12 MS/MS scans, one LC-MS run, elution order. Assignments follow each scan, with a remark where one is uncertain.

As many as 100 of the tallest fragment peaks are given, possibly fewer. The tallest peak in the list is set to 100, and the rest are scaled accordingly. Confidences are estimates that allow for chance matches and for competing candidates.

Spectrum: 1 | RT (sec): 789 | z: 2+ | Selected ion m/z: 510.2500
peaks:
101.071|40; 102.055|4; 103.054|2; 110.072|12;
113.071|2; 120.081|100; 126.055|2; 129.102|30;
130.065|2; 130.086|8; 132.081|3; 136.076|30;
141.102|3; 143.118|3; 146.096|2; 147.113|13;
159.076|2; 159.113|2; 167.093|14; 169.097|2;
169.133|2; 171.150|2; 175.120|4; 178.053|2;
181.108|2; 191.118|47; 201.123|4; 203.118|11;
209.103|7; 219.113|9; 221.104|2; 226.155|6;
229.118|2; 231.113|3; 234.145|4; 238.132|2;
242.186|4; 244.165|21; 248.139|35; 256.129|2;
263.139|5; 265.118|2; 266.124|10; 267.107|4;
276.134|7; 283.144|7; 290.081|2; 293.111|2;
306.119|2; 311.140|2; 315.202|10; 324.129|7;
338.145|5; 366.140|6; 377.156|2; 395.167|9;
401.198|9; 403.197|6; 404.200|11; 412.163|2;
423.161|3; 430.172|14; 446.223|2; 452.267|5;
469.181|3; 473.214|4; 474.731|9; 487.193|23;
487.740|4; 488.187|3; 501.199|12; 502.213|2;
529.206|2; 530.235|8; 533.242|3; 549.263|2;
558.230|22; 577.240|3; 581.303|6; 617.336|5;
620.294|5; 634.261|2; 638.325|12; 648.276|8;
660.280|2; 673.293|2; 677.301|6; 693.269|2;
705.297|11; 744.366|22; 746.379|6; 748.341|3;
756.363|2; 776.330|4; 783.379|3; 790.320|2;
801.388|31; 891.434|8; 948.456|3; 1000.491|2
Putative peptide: AFYE(+57.02)HAPK (prob. 55%) / AFYEH(+57.02)APK (prob. 10%) / none of these (prob. 35%)
Identified fragments for the leading candidate: 110.072: imm H; 120.081: imm F; 129.102: y1-H2O; 130.086: y1-NH3; 136.076: imm Y; 141.102: AP-CO internal; 147.113: y1; 169.097: AP internal; 181.108: HA-CO internal; 191.118: a2; 209.103: HA internal; 219.113: b2; 226.155: y2-H2O; 244.165: y2; 283.144: FY-CO internal; 306.119: E(+57.02)H-H2O internal; 311.140: FY internal; 315.202: y3; 324.129: E(+57.02)H internal; 377.156: E(+57.02)HA-H2O internal; 395.167: E(+57.02)HA internal; 401.198: y6(2+); 469.181: YE(+57.02)H-H2O internal; 474.731: y7(2+); 487.193: YE(+57.02)H internal; 558.230: YE(+57.02)HA internal; 634.261: FYE(+57.02)H internal; 638.325: y5; 677.301: a5; 705.297: b5; 748.341: a6; 776.330: b6; 783.379: y6-H2O; 801.388: y6; 948.456: y7

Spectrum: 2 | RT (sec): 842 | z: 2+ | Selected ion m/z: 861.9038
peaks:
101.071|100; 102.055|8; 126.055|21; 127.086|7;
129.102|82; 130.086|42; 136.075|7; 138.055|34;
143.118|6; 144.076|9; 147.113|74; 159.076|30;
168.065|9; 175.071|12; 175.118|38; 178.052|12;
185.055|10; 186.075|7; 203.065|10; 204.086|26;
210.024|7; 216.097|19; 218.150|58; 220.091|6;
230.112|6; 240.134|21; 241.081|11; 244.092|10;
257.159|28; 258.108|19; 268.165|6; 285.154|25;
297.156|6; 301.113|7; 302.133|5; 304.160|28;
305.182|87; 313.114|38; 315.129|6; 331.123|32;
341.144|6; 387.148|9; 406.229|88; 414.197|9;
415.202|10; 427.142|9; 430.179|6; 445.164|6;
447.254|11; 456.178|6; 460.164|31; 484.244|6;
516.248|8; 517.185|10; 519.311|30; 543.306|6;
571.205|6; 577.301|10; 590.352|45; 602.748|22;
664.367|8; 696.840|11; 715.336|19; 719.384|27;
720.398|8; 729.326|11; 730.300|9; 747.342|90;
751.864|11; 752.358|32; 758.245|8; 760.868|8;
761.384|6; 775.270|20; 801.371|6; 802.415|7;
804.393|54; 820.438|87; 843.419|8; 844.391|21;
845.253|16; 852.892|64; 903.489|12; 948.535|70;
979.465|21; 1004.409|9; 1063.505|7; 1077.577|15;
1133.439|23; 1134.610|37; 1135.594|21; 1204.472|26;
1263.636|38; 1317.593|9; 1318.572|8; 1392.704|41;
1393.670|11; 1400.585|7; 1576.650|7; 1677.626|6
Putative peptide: DSQEE(+57.02)EKTEALTSAK (prob. 45%) / DSQEEE(+57.02)KTEALTSAK (prob. 30%) / none of these (prob. 25%)
Identified fragments for the leading candidate: 101.071: imm Q; 102.055: imm E; 129.102: y1-H2O; 130.086: y1-NH3; 147.113: y1; 159.076: SA internal; 175.071: a2; 185.055: b2-H2O; 203.065: b2; 216.097: SQ internal; 218.150: y2; 230.112: QE-CO internal; 258.108: QE internal; 302.133: TEA internal; 305.182: y3; 313.114: b3-H2O; 331.123: b3; 406.229: y4; 460.164: b4; 519.311: y5; 590.352: y6; 602.748: b10(2+); 696.840: y12(2+); 719.384: y7; 751.864: y13-H2O(2+); 752.358: y13-NH3(2+); 758.245: b6-NH3; 760.868: y13(2+); 775.270: b6; 802.415: y8-H2O; 804.393: y14(2+); 820.438: y8; 852.892: prec-H2O(2+); 948.535: y9; 1004.409: b8; 1077.577: y10; 1133.439: b9; 1263.636: y11; 1317.593: b11; 1392.704: y12

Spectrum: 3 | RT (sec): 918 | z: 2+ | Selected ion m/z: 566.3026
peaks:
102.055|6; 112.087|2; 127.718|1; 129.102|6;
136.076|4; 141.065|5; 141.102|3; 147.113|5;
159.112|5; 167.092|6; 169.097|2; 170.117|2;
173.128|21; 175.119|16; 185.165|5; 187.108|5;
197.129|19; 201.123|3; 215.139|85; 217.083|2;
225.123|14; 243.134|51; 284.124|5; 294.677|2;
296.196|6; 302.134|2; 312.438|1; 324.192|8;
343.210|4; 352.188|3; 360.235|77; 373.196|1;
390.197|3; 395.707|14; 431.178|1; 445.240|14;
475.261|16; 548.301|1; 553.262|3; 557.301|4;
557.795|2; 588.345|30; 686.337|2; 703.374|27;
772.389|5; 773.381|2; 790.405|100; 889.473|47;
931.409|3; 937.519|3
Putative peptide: ELVSDLDK(+57.02)R (prob. 75%) / none of these (prob. 25%)
Identified fragments: 102.055: a1; 112.087: imm R-NH3; 159.112: VS-CO internal; 169.097: VS-H2O internal; 175.119: y1; 187.108: VS internal; 215.139: a2; 225.123: b2-H2O; 243.134: b2; 284.124: VSD-H2O internal; 294.677: y4(2+); 302.134: VSD internal; 324.192: b3-H2O; 343.210: y2-NH3; 352.188: y5(2+); 360.235: y2; 395.707: y6(2+); 431.178: SDLD internal; 445.240: y7(2+); 475.261: y3; 557.301: prec-H2O(2+); 557.795: prec-NH3(2+); 588.345: y4; 703.374: y5; 772.389: y6-H2O; 773.381: y6-NH3; 790.405: y6; 889.473: y7

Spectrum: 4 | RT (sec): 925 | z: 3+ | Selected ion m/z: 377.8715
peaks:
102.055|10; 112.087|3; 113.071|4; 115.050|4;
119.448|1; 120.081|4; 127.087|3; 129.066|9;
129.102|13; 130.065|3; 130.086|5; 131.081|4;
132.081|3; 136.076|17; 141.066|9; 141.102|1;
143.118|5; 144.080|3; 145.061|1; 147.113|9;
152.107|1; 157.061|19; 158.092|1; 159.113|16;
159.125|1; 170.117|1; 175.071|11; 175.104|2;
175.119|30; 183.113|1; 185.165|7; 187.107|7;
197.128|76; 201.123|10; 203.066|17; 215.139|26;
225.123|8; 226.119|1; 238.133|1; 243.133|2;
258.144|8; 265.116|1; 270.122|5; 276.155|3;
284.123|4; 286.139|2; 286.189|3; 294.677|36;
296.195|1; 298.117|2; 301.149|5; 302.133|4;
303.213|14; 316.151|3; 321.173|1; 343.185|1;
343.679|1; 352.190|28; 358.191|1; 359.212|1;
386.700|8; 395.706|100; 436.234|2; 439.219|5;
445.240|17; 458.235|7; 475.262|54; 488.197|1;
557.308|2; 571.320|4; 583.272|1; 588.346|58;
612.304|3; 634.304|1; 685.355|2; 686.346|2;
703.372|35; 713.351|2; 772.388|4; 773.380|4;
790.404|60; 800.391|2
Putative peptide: ELVSDLD(+57.02)KR (prob. 75%) / none of these (prob. 25%)
Identified fragments: 102.055: a1; 112.087: imm R-NH3; 158.092: y1-NH3; 159.113: VS-CO internal; 175.071: SD-CO internal; 175.119: y1; 187.107: VS internal; 203.066: SD internal; 215.139: a2; 225.123: b2-H2O; 238.133: y3(2+); 243.133: b2; 258.144: LD(+57.02)-CO internal; 284.123: VSD-H2O internal; 286.139: LD(+57.02) internal; 286.189: y2-NH3; 294.677: y4(2+); 301.149: D(+57.02)K internal; 302.133: VSD internal; 303.213: y2; 316.151: SDL internal; 343.185: y5-H2O(2+); 343.679: y5-NH3(2+); 352.190: y5(2+); 386.700: y6-H2O(2+); 395.706: y6(2+); 436.234: y7-H2O(2+); 445.240: y7(2+); 458.235: y3-NH3; 475.262: y3; 488.197: SDLD(+57.02) internal; 571.320: y4-NH3; 588.346: y4; 686.346: y5-NH3; 703.372: y5; 772.388: y6-H2O; 773.380: y6-NH3; 790.404: y6

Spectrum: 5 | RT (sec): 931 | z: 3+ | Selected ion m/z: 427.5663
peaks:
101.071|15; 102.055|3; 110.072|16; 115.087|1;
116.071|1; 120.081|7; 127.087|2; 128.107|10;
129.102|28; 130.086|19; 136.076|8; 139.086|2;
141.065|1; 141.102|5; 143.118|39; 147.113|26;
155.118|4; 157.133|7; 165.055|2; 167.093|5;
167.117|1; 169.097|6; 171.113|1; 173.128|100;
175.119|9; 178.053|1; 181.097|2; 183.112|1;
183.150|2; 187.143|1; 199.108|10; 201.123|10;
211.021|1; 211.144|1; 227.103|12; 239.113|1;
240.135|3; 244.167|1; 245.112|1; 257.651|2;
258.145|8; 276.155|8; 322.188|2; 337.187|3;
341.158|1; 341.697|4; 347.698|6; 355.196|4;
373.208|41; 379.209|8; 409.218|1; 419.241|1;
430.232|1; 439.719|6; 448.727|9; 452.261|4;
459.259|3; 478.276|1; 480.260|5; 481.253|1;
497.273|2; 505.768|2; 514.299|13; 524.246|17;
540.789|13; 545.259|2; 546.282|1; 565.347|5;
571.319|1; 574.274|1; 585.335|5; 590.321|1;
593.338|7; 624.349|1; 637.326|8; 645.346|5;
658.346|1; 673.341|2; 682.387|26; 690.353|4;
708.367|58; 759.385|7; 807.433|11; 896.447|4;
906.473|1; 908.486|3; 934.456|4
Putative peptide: TVAIHTLD(+57.02)PEK (prob. 75%) / none of these (prob. 25%)
Identified fragments: 102.055: imm E; 110.072: imm H; 129.102: y1-H2O; 130.086: y1-NH3; 143.118: VA-CO internal; 147.113: y1; 171.113: VA internal; 173.128: a2; 183.112: b2-H2O; 199.108: PE-CO internal; 201.123: b2; 227.103: PE internal; 239.113: HT internal; 244.167: a3; 258.145: y2-H2O; 276.155: y2; 322.188: AIH internal; 355.196: y3-H2O; 373.208: y3; 439.719: y7-H2O(2+); 448.727: y7(2+); 524.246: HTLD(+57.02) internal; 540.789: y9(2+); 545.259: y4; 590.321: y10(2+); 658.346: y5; 759.385: y6; 896.447: y7; 908.486: b8

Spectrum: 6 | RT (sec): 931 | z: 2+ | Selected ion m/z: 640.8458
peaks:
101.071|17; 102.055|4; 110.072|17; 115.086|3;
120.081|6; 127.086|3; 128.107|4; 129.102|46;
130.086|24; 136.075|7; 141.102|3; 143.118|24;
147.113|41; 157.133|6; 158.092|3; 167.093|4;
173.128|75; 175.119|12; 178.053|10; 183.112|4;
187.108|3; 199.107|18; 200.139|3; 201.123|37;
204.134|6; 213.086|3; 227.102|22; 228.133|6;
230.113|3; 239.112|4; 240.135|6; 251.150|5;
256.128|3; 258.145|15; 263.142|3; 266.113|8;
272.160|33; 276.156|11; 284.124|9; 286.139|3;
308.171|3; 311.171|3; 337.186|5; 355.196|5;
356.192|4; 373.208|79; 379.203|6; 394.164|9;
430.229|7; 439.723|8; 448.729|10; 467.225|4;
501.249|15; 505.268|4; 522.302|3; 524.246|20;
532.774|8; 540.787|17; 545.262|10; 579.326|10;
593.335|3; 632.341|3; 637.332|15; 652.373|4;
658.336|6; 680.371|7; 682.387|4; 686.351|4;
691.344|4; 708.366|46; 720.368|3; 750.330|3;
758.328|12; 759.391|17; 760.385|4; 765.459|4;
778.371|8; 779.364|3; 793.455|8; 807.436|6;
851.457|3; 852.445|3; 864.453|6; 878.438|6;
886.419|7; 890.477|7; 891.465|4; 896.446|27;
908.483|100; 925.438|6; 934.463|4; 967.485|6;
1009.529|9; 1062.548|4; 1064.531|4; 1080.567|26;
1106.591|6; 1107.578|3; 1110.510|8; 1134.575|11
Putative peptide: TVAIHTLD(+57.02)PEK (prob. 60%) / TVAIH(+57.02)TLDPEK (prob. 10%) / none of these (prob. 30%)
Identified fragments for the leading candidate: 102.055: imm E; 110.072: imm H; 129.102: y1-H2O; 130.086: y1-NH3; 147.113: y1; 173.128: a2; 183.112: b2-H2O; 199.107: PE-CO internal; 201.123: b2; 227.102: PE internal; 239.112: HT internal; 251.150: IH internal; 258.145: y2-H2O; 272.160: b3; 276.156: y2; 286.139: LD(+57.02) internal; 355.196: y3-H2O; 373.208: y3; 439.723: y7-H2O(2+); 448.729: y7(2+); 505.268: y8(2+); 522.302: b5; 524.246: HTLD(+57.02) internal; 540.787: y9(2+); 658.336: y5; 759.391: y6; 878.438: y7-H2O; 890.477: b8-H2O; 896.446: y7; 908.483: b8; 1009.529: y8; 1062.548: y9-H2O; 1080.567: y9; 1134.575: b10

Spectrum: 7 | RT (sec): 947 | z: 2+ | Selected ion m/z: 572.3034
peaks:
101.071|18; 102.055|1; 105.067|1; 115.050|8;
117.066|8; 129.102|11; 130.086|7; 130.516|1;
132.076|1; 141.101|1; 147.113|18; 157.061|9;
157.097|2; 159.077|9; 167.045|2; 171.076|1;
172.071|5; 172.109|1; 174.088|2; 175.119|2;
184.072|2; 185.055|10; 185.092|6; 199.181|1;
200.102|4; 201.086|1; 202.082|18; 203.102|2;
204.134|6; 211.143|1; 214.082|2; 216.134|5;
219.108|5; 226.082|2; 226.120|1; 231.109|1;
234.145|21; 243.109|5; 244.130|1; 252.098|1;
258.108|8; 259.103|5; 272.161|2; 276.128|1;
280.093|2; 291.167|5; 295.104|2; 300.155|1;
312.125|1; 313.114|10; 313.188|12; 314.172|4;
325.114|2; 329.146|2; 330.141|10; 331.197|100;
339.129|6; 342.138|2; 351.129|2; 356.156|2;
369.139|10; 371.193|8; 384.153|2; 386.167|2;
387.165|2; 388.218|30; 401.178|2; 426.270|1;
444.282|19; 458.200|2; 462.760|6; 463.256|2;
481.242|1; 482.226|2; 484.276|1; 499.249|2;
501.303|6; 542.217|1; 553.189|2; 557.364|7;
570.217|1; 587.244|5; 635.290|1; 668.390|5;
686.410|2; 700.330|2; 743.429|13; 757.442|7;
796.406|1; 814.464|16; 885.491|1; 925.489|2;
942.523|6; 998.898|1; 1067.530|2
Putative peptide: SNQAE(+57.02)LLPSK (prob. 75%) / none of these (prob. 25%)
Identified fragments: 101.071: imm Q; 129.102: y1-H2O; 130.086: y1-NH3; 147.113: y1; 157.097: PS-CO internal; 172.109: QA-CO internal; 174.088: a2; 184.072: b2-H2O; 185.055: b2-NH3; 185.092: PS internal; 200.102: QA internal; 202.082: b2; 211.143: LP internal; 216.134: y2-H2O; 234.145: y2; 243.109: NQ internal; 258.108: AE(+57.02) internal; 272.161: E(+57.02)L-CO internal; 300.155: E(+57.02)L internal; 313.114: b3-NH3; 313.188: y3-H2O; 314.172: y3-NH3; 330.141: b3; 331.197: y3; 371.193: AE(+57.02)L internal; 384.153: b4-NH3; 386.167: QAE(+57.02) internal; 401.178: b4; 426.270: y4-H2O; 444.282: y4; 462.760: y8-H2O(2+); 463.256: y8-NH3(2+); 484.276: AE(+57.02)LL internal; 499.249: QAE(+57.02)L internal; 557.364: y5; 570.217: b5-NH3; 587.244: b5; 700.330: b6; 743.429: y6; 814.464: y7; 942.523: y8

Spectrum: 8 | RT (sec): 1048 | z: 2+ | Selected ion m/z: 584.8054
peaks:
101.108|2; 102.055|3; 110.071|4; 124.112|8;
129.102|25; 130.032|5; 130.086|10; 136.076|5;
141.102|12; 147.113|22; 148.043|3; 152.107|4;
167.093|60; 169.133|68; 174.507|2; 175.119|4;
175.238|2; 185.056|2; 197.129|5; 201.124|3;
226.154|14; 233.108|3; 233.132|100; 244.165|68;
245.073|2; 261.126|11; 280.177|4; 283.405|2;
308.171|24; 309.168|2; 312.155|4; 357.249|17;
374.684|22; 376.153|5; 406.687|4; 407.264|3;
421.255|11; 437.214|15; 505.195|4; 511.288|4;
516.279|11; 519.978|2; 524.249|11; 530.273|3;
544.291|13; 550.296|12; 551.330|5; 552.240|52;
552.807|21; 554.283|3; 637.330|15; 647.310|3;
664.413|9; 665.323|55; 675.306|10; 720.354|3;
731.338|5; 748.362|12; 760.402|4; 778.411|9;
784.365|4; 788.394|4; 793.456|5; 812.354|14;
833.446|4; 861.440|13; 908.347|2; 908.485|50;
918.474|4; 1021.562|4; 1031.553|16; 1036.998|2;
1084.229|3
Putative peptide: M(+15.99)IDELH(+57.02)LPK (prob. 75%) / none of these (prob. 25%)
Identified fragments: 101.108: imm K; 102.055: imm E; 110.071: imm H; 129.102: y1-H2O; 130.086: y1-NH3; 147.113: y1; 197.129: b2-CH4SO; 226.154: y2-H2O; 233.132: a2; 244.165: y2; 261.126: b2; 312.155: b3-CH4SO; 357.249: y3; 376.153: b3; 406.687: b6(2+); 421.255: LH(+57.02)L internal; 437.214: ELH(+57.02) internal; 505.195: b4; 511.288: y8(2+); 550.296: ELH(+57.02)L internal; 551.330: y4; 552.240: DELH(+57.02) internal; 552.807: prec-CH4SO(2+); 554.283: b5-CH4SO; 664.413: y5; 748.362: b6-CH4SO; 784.365: a6; 793.456: y6; 812.354: b6; 861.440: b7-CH4SO; 908.485: y7; 1021.562: y8

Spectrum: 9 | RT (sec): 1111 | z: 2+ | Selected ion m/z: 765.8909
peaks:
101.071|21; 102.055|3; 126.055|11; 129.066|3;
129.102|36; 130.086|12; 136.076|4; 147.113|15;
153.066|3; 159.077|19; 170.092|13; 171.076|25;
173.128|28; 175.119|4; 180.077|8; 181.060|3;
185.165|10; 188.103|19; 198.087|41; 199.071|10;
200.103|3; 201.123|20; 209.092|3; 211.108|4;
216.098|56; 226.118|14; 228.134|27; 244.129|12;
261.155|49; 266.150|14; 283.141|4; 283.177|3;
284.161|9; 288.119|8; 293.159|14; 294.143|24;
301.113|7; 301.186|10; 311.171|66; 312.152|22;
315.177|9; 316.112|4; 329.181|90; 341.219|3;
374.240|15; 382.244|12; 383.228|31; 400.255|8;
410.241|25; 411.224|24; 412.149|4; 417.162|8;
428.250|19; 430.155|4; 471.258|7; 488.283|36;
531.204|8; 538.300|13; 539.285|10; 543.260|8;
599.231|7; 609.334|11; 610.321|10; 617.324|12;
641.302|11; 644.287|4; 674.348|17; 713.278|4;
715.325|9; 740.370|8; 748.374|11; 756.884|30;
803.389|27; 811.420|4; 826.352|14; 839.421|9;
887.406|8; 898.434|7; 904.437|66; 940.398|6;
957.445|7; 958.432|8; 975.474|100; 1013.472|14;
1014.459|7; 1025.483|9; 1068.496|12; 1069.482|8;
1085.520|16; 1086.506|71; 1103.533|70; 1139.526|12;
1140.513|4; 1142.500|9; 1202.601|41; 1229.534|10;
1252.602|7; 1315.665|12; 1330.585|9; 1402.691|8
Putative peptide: QSLVQATEE(+57.02)NLNK (prob. 65%) / QSLVQATE(+57.02)ENLNK (prob. 10%) / none of these (prob. 25%)
Identified fragments for the leading candidate: 101.071: a1; 102.055: imm E; 129.102: y1-H2O; 130.086: y1-NH3; 147.113: y1; 173.128: SL-CO internal; 188.103: a2; 198.087: b2-H2O; 199.071: b2-NH3; 200.103: QA internal; 201.123: SL internal; 216.098: b2; 228.134: VQ internal; 244.129: y2-NH3; 261.155: y2; 288.119: EE(+57.02)-CO internal; 301.113: E(+57.02)N internal; 301.186: a3; 311.171: b3-H2O; 312.152: b3-NH3; 316.112: EE(+57.02) internal; 329.181: b3; 341.219: LVQ internal; 374.240: y3; 400.255: a4; 410.241: b4-H2O; 411.224: b4-NH3; 412.149: EE(+57.02)N-H2O internal; 417.162: TEE(+57.02) internal; 428.250: b4; 430.155: EE(+57.02)N internal; 471.258: y4-NH3; 488.283: y4; 531.204: TEE(+57.02)N internal; 538.300: b5-H2O; 539.285: b5-NH3; 543.260: y9-H2O(2+); 609.334: b6-H2O; 610.321: b6-NH3; 674.348: y5; 756.884: prec-H2O(2+); 803.389: y6; 839.421: b8-H2O; 887.406: y7-NH3; 904.437: y7; 975.474: y8; 1025.483: b9-H2O; 1085.520: y9-H2O; 1086.506: y9-NH3; 1103.533: y9; 1139.526: b10-H2O; 1140.513: b10-NH3; 1202.601: y10

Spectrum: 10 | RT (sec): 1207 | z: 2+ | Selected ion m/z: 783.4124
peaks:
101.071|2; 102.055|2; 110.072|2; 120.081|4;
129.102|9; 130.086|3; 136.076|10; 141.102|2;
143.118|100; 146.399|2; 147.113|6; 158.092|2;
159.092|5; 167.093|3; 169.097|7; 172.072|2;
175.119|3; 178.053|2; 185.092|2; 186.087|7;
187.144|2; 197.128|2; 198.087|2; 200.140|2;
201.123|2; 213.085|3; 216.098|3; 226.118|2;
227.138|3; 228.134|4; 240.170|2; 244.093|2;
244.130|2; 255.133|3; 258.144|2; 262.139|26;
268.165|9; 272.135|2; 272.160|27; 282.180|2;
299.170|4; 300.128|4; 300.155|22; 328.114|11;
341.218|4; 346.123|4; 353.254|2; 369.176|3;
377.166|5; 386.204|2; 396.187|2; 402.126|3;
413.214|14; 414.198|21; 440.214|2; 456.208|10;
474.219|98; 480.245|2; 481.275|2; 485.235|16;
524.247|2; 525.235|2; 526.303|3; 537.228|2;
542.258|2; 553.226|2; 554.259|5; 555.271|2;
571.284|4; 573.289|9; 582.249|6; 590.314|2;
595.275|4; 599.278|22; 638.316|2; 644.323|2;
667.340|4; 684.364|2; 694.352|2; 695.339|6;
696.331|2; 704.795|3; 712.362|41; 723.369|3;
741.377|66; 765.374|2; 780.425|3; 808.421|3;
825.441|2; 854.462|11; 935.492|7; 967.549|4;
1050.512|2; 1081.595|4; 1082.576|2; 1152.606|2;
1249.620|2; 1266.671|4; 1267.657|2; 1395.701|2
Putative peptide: (+57.02)-IENANLIPAVPDDK (prob. 75%) / IE(+57.02)NANLIPAVPDDK (prob. 10%) / none of these (prob. 15%)
Identified fragments for the leading candidate: 102.055: imm E; 129.102: y1-H2O; 130.086: y1-NH3; 141.102: PA-CO internal; 143.118: a1; 147.113: y1; 158.092: NA-CO internal; 169.097: PA internal; 185.092: PD-CO internal; 186.087: NA internal; 197.128: VP internal; 200.140: NL-CO internal; 213.085: PD internal; 216.098: EN-CO internal; 228.134: NL internal; 244.093: EN internal; 244.130: y2-H2O; 262.139: y2; 268.165: PAV internal; 272.160: a2; 282.180: IPA internal; 299.170: ANL internal; 300.128: NAN internal; 300.155: b2; 328.114: PDD internal; 341.218: NLI internal; 377.166: y3; 386.204: a3; 396.187: b3-H2O; 413.214: NANL internal; 414.198: b3; 456.208: y4-H2O; 474.219: y4; 480.245: PAVPD internal; 485.235: b4; 571.284: a5; 573.289: y5; 582.249: b5-NH3; 595.275: PAVPDD internal; 599.278: b5; 644.323: y6; 684.364: a6; 694.352: b6-H2O; 695.339: b6-NH3; 712.362: b6; 723.369: y7-H2O; 741.377: y7; 808.421: b7-NH3; 825.441: b7; 854.462: y8; 967.549: y9; 1081.595: y10; 1266.671: y12; 1395.701: y13

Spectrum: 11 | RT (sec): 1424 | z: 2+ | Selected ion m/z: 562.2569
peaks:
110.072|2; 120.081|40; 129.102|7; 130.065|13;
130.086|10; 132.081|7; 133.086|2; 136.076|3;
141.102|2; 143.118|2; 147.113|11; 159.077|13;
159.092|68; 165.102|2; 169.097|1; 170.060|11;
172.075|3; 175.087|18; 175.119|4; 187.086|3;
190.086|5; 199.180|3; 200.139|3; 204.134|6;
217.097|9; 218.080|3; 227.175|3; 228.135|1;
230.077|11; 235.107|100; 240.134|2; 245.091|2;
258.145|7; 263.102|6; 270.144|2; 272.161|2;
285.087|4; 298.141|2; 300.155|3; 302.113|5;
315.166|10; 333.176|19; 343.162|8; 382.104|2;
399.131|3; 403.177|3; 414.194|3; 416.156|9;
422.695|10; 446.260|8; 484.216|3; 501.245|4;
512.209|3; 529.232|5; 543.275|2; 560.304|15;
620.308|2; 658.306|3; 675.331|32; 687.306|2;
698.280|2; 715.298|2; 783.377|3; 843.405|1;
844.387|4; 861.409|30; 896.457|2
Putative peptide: DFWDNLE(+57.02)K (prob. 75%) / none of these (prob. 25%)
Identified fragments: 120.081: imm F; 129.102: y1-H2O; 130.086: y1-NH3; 147.113: y1; 159.092: imm W; 200.139: NL-CO internal; 228.135: NL internal; 230.077: DN internal; 235.107: a2; 245.091: b2-H2O; 263.102: b2; 272.161: LE(+57.02)-CO internal; 300.155: LE(+57.02) internal; 302.113: WD internal; 315.166: y2-H2O; 333.176: y2; 343.162: DNL internal; 416.156: WDN internal; 422.695: y6-NH3(2+); 446.260: y3; 543.275: y4-NH3; 560.304: y4; 658.306: y5-NH3; 675.331: y5; 843.405: y6-H2O; 844.387: y6-NH3; 861.409: y6

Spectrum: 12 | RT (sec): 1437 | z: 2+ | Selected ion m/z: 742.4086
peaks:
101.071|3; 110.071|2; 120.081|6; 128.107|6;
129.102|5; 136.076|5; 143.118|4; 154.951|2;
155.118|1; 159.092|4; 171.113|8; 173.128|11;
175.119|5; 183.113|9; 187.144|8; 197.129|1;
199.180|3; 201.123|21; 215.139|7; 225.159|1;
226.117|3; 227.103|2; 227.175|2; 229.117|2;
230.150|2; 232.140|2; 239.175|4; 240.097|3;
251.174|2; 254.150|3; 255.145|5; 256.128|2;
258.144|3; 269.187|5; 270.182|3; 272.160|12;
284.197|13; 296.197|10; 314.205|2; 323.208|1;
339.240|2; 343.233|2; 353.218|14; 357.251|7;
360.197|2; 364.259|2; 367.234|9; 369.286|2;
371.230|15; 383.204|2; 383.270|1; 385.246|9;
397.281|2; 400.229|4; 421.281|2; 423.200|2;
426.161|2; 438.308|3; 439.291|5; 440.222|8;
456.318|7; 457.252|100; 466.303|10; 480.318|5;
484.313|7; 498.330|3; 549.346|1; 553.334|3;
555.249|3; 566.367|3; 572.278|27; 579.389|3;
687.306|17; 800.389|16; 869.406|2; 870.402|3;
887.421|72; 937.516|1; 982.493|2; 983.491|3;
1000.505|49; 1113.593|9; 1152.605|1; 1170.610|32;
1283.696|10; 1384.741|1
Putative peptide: unassigned

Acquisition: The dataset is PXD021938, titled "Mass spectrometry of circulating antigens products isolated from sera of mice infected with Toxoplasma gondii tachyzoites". The proteins had been digested by trypsin. Spectra were acquired on Q Exactive HF.